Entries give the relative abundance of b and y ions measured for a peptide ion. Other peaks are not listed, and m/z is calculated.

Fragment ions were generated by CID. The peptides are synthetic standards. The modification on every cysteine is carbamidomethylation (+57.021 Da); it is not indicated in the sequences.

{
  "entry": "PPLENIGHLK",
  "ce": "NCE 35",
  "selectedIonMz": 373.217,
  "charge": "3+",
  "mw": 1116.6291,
  "Mz": [147.1128, 195.1128, 199.1315, 227.6423, 260.1969, 284.1843, 308.1969, 341.2057, 397.2558, 405.7271, 429.7271, 437.2395, 454.2773, 462.2691, 486.2691, 510.7955, 551.2824, 567.3613, 664.3665, 681.4042, 721.3879, 810.4468, 858.4468, 923.5309],
  "relInt": [97, 38, 127, 177, 121, 141, 99, 178, 119, 20, 172, 202, 1000, 76, 103, 528, 739, 100, 39, 23, 21, 19, 19, 4],
  "assignment": ["y1", "b2", "y3++", "y4++", "y2", "y5++", "b3", "y6++", "y3", "y7++", "b8++", "b4", "y4", "y8++", "b9++", "y9++", "b5", "y5", "b6", "y6", "b7", "y7", "b8", "y8"]
}

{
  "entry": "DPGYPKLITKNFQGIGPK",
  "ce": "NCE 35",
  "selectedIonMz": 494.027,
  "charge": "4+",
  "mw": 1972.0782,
  "Mz": [147.1128, 207.6392, 213.0870, 236.1499, 244.1656, 270.1085, 300.1792, 301.1870, 329.6634, 330.1907, 363.8732, 371.8816, 373.7134, 386.2054, 401.5679, 414.2711, 430.7349, 433.1718, 439.2626, 442.7475, 458.9187, 471.2926, 481.9609, 501.6049, 530.2245, 545.3062, 557.3188, 558.3068, 577.3139, 599.3511, 601.8482, 609.6649, 614.3402, 620.0244, 658.3195, 658.3903, 687.8745, 722.4377, 746.4196, 751.9037, 770.9641, 771.4036, 780.4145, 836.9565, 860.4625, 865.4672, 881.0065, 884.4876, 985.5353, 988.5574, 1113.6302],
  "relInt": [10, 13, 181, 12, 16, 93, 14, 113, 62, 21, 44, 52, 29, 97, 111, 52, 67, 288, 312, 100, 52, 397, 98, 29, 35, 1000, 24, 30, 43, 55, 895, 58, 73, 554, 778, 778, 10, 38, 49, 9, 95, 225, 40, 11, 94, 15, 2, 10, 6, 2, 2],
  "assignment": ["y1", "y4++", "b2", "y5++", "y2", "b3", "y6++", "y3", "b6++", "y9+++", "y10+++", "b10+++", "y7++", "b7++", "y11+++", "y4", "y8++", "b4", "y12+++", "b8++", "b12+++", "y5", "y13+++", "b13+++", "b5", "y10++", "b10++", "b15+++", "b16+++", "y6", "y11++", "b17+++", "b11++", "y17+++", "b6", "y12++", "b12++", "y13++", "y7", "b13++", "y14++", "b7", "b14++", "b15++", "y8", "b16++", "y16++", "b8", "b9", "y9", "b10"]
}

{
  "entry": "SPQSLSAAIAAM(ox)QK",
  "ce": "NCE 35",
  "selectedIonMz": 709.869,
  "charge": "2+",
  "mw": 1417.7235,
  "Mz": [275.1714, 313.1506, 400.1827, 410.2233, 422.2068, 493.2439, 510.2813, 513.2667, 564.2810, 600.2988, 617.8267, 666.3530, 671.3359, 677.3651, 742.3730, 748.4022, 819.4393, 855.4570, 906.4713, 926.4942, 997.5313, 1019.5554, 1106.5874, 1144.5667, 1234.6460, 1272.6252],
  "relInt": [19, 32, 51, 12, 394, 493, 13, 198, 756, 127, 109, 125, 126, 623, 182, 471, 399, 370, 1000, 308, 319, 156, 223, 53, 47, 62],
  "assignment": ["y2", "b3", "b4", "y8++", "y3", "y4", "y10++", "b5", "y5", "b6", "y12++", "y13++", "b7", "y6", "b8", "y7", "y8", "b9", "y9", "b10", "b11", "y10", "y11", "b12", "y12", "b13"]
}

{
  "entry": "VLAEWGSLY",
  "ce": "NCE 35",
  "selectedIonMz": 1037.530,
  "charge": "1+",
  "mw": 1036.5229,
  "Mz": [295.1652, 439.2187, 599.3188, 625.2980, 656.3402, 743.3723, 754.3406, 825.3777, 856.4564, 938.4618],
  "relInt": [1, 4, 128, 212, 112, 248, 77, 60, 1000, 4],
  "assignment": ["y2", "y4", "b5", "y5", "b6", "b7", "y6", "y7", "b8", "y8"]
}

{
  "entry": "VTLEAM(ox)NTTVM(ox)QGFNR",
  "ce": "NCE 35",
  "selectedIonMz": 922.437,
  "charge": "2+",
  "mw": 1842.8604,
  "Mz": [289.1619, 314.2074, 436.2303, 443.2500, 493.2518, 514.2871, 535.2584, 592.2798, 621.3104, 661.3225, 701.3161, 765.8374, 768.3458, 775.3655, 822.3795, 867.4141, 872.9033, 876.4131, 968.4619, 977.4608, 1069.5095, 1076.5293, 1183.5525, 1223.5647, 1330.5879, 1351.6232, 1401.6250, 1408.6447, 1530.6675, 1555.7131, 1643.7516, 1669.7560],
  "relInt": [72, 15, 56, 68, 252, 62, 5, 18, 291, 92, 72, 65, 1000, 140, 293, 359, 146, 186, 472, 51, 230, 192, 238, 136, 207, 194, 267, 49, 42, 112, 3, 100],
  "assignment": ["y2", "b3", "y3", "b4", "y4", "b5", "y9++", "y10++", "y5", "b6", "y12++", "y13++", "y6", "b7", "y14++", "y7", "y15++", "b8", "y8", "b9", "y9", "b10", "y10", "b11", "y11", "b12", "y12", "b13", "y13", "b14", "y14", "b15"]
}

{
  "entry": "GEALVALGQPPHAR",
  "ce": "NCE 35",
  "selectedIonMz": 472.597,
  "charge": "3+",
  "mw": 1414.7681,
  "Mz": [175.1190, 187.0713, 192.1111, 240.6375, 246.1561, 258.1085, 289.1639, 353.1932, 371.1925, 381.7039, 438.2459, 480.2677, 523.2987, 541.2980, 577.3205, 579.8408, 585.8170, 615.3593, 621.3355, 654.3821, 705.3791, 711.4036, 762.4006, 839.4622, 875.4846, 946.5217],
  "relInt": [76, 38, 4, 9, 8, 85, 194, 75, 148, 1000, 347, 22, 639, 112, 302, 90, 4, 264, 2, 410, 3, 48, 29, 48, 1, 1],
  "assignment": ["y1", "b2", "y3++", "y4++", "y2", "b3", "y5++", "y6++", "b4", "y7++", "y8++", "y4", "y10++", "b6", "y5", "y11++", "b12++", "y12++", "b13++", "b7", "y6", "b8", "y7", "b9", "y8", "y9"]
}

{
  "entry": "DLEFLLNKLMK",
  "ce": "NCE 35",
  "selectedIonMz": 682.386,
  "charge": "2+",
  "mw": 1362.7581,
  "Mz": [229.1183, 278.1533, 317.1913, 358.1609, 373.7333, 391.2374, 430.2753, 487.2713, 503.8095, 505.2293, 519.3323, 543.8134, 568.3308, 609.3336, 618.3134, 624.8729, 633.3752, 731.3974, 746.4593, 845.4404, 859.5434, 973.5353, 1006.6118, 1086.6194, 1135.6544, 1217.6599],
  "relInt": [195, 161, 4, 289, 27, 134, 46, 126, 516, 263, 120, 19, 513, 12, 282, 637, 556, 163, 1000, 64, 805, 95, 758, 379, 242, 313],
  "assignment": ["b2", "y2", "y5++", "b3", "y6++", "y3", "y7++", "b8++", "y8++", "b4", "y4", "b9++", "y9++", "b10++", "b5", "y10++", "y5", "b6", "y6", "b7", "y7", "b8", "y8", "b9", "y9", "b10"]
}

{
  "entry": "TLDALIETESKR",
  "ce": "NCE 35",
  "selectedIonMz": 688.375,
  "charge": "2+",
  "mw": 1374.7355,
  "Mz": [215.1390, 303.2139, 330.1660, 375.1931, 390.2459, 401.2031, 431.7351, 488.2771, 514.2871, 519.2885, 523.7957, 581.3091, 601.3192, 620.3362, 627.3712, 637.8512, 749.3788, 756.4138, 857.4615, 862.4629, 975.5469, 986.5041, 1046.5841, 1073.5361, 1161.6110, 1201.6311, 1274.6951],
  "relInt": [37, 21, 150, 2, 100, 134, 35, 50, 159, 113, 308, 380, 5, 357, 68, 72, 794, 33, 15, 1000, 318, 29, 108, 9, 256, 15, 1],
  "assignment": ["b2", "y2", "b3", "y6++", "y3", "b4", "y7++", "y8++", "b5", "y4", "y9++", "y10++", "b11++", "y5", "b6", "y11++", "y6", "b7", "b8", "y7", "y8", "b9", "y9", "b10", "y10", "b11", "y11"]
}

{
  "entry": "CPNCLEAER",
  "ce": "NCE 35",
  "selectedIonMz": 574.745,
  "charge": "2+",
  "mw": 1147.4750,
  "Mz": [175.1190, 258.0907, 304.1616, 309.1663, 372.1336, 375.1987, 389.1816, 446.2031, 494.7295, 504.2412, 532.1642, 617.3253, 645.2484, 774.2909, 777.3560, 845.3281, 891.3989, 974.3706, 988.4517],
  "relInt": [208, 264, 226, 9, 358, 996, 140, 458, 788, 1000, 143, 986, 113, 217, 701, 40, 819, 191, 52],
  "assignment": ["y1", "b2", "y2", "y5++", "b3", "y3", "y6++", "y7++", "y8++", "y4", "b4", "y5", "b5", "b6", "y6", "b7", "y7", "b8", "y8"]
}

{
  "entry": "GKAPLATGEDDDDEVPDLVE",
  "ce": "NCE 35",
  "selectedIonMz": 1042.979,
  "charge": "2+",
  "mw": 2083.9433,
  "Mz": [354.2136, 360.2129, 467.2976, 475.2399, 528.2538, 538.3348, 572.2926, 639.3824, 643.2808, 671.3610, 696.4039, 707.8021, 757.3363, 800.4036, 805.8627, 825.4465, 863.3761, 915.4305, 919.9182, 940.4734, 969.4524, 1014.4682, 1030.4575, 1055.5004, 1145.4845, 1170.5273, 1260.5114, 1285.5543, 1389.5540, 1414.5968, 1446.5754, 1513.6653, 1547.6232, 1610.7180, 1618.6603, 1725.7450, 1828.7971, 1838.8291, 1899.8342, 1937.8975],
  "relInt": [1, 7, 19, 3, 2, 27, 421, 20, 3, 38, 5, 2, 13, 15, 24, 36, 52, 13, 242, 43, 448, 5, 3, 22, 8, 35, 12, 45, 3, 67, 22, 1000, 25, 7, 25, 21, 19, 10, 9, 1],
  "assignment": ["b4", "y3", "b5", "y4", "b11++", "b6", "y5", "b7", "b13++", "y6", "b8", "b14++", "b15++", "y7", "b16++", "b9", "b17++", "y8", "b18++", "b10", "b19++", "y19++", "y9", "b11", "y10", "b12", "y11", "b13", "y12", "b14", "y13", "b15", "y14", "b16", "y15", "b17", "y17", "b18", "y18", "b19"]
}